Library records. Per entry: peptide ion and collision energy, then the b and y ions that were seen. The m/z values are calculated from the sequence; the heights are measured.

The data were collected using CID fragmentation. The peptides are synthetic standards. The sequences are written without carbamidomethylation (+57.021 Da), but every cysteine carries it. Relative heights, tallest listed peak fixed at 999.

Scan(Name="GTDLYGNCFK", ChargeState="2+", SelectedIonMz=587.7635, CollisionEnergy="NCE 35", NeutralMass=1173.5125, MZ=[274.103, 294.181, 313.142, 387.187, 394.673, 451.215, 454.212, 508.729, 550.251, 568.255, 607.272, 625.276, 721.315, 788.340, 881.346, 901.424, 1016.451, 1028.414], relInt=[170, 55, 4, 275, 14, 33, 94, 111, 488, 128, 56, 999, 30, 896, 25, 122, 85, 70], assignment=["b(3)", "y(2)", "y(5)++", "b(4)", "y(6)++", "y(7)++", "y(3)", "y(8)++", "b(5)", "y(4)", "b(6)", "y(5)", "b(7)", "y(6)", "b(8)", "y(7)", "y(8)", "b(9)"])

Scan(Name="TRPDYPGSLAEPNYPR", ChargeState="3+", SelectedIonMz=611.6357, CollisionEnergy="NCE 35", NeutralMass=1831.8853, MZ=[175.119, 218.121, 258.156, 272.172, 317.153, 323.669, 355.209, 365.680, 388.190, 394.190, 423.709, 435.235, 437.706, 470.236, 480.251, 494.248, 523.767, 529.767, 549.278, 552.278, 594.288, 600.804, 633.299, 642.815, 646.331, 682.336, 699.836, 730.352, 775.373, 781.368, 787.373, 788.376, 829.894, 846.410, 874.405, 959.495, 987.489, 1046.526, 1058.526, 1103.548, 1187.569, 1200.601], relInt=[1, 1, 8, 82, 2, 162, 2, 4, 23, 3, 23, 17, 48, 5, 68, 308, 9, 563, 22, 2, 999, 30, 42, 15, 636, 3, 20, 1, 299, 272, 16, 19, 14, 242, 38, 10, 44, 2, 28, 3, 47, 1], assignment=["y(1)", "y(3)++", "b(2)", "y(2)", "b(5)++", "y(5)++", "b(3)", "b(6)++", "y(6)++", "b(7)++", "y(7)++", "y(3)", "b(8)++", "b(4)", "y(8)++", "b(9)++", "y(9)++", "b(10)++", "y(4)", "y(10)++", "b(11)++", "y(11)++", "b(5)", "b(12)++", "y(5)", "y(12)++", "b(13)++", "b(6)", "y(6)", "b(14)++", "b(7)", "y(14)++", "b(15)++", "y(7)", "b(8)", "y(8)", "b(9)", "y(9)", "b(10)", "y(10)", "b(11)", "y(11)"])

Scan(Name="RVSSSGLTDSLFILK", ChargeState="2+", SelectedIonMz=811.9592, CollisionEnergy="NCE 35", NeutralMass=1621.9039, MZ=[256.177, 260.197, 343.209, 344.193, 373.281, 394.717, 418.250, 430.241, 452.230, 495.746, 517.273, 520.349, 525.316, 552.288, 553.826, 574.294, 597.342, 625.822, 633.433, 682.364, 684.374, 687.378, 720.465, 733.909, 738.906, 788.426, 835.492, 903.453, 936.540, 990.485, 1049.624, 1103.569, 1106.646, 1193.678, 1250.638, 1280.710, 1363.722, 1367.742, 1466.810, 1476.806], relInt=[11, 188, 31, 13, 126, 28, 12, 31, 21, 76, 48, 163, 42, 159, 27, 57, 51, 351, 92, 204, 31, 176, 739, 37, 73, 107, 47, 999, 65, 240, 18, 710, 50, 31, 877, 21, 897, 28, 26, 457], assignment=["b(2)", "y(2)", "b(3)", "b(7)++", "y(3)", "b(8)++", "y(7)++", "b(4)", "b(9)++", "b(10)++", "b(5)", "y(4)", "y(9)++", "b(11)++", "y(10)++", "b(6)", "y(11)++", "b(12)++", "y(5)", "b(13)++", "y(13)++", "b(7)", "y(6)", "y(14)++", "b(14)++", "b(8)", "y(7)", "b(9)", "y(8)", "b(10)", "y(9)", "b(11)", "y(10)", "y(11)", "b(12)", "y(12)", "b(13)", "y(13)", "y(14)", "b(14)"])

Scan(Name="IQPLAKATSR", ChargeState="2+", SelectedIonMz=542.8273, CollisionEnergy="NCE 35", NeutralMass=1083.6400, MZ=[175.119, 242.150, 262.151, 317.188, 326.213, 339.203, 361.732, 363.199, 373.730, 412.255, 422.256, 434.236, 452.287, 455.771, 486.285, 523.324, 562.331, 633.368, 651.419, 722.456, 746.452, 823.504, 843.505, 910.536, 971.563], relInt=[7, 116, 5, 2, 2, 4, 1, 12, 4, 8, 999, 34, 8, 3, 18, 19, 28, 46, 6, 9, 13, 19, 673, 7, 1], assignment=["y(1)", "b(2)", "y(2)", "y(6)++", "b(6)++", "b(3)", "b(7)++", "y(3)", "y(7)++", "b(8)++", "y(8)++", "y(4)", "b(4)", "b(9)++", "y(9)++", "b(5)", "y(5)", "y(6)", "b(6)", "b(7)", "y(7)", "b(8)", "y(8)", "b(9)", "y(9)"])

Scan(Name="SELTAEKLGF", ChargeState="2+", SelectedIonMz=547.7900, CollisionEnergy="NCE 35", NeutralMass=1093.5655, MZ=[166.086, 217.082, 223.108, 330.166, 336.192, 380.198, 383.211, 431.214, 436.740, 439.753, 464.287, 465.251, 502.251, 504.274, 593.329, 631.293, 664.366, 759.388, 765.414, 872.472, 878.498, 929.494, 1007.541], relInt=[143, 463, 273, 308, 62, 3, 13, 505, 95, 409, 434, 407, 155, 23, 580, 114, 774, 104, 999, 440, 610, 387, 1], assignment=["y(1)", "b(2)", "y(2)", "b(3)", "y(3)", "b(7)++", "y(7)++", "b(4)", "b(8)++", "y(8)++", "y(4)", "b(9)++", "b(5)", "y(9)++", "y(5)", "b(6)", "y(6)", "b(7)", "y(7)", "b(8)", "y(8)", "b(9)", "y(9)"])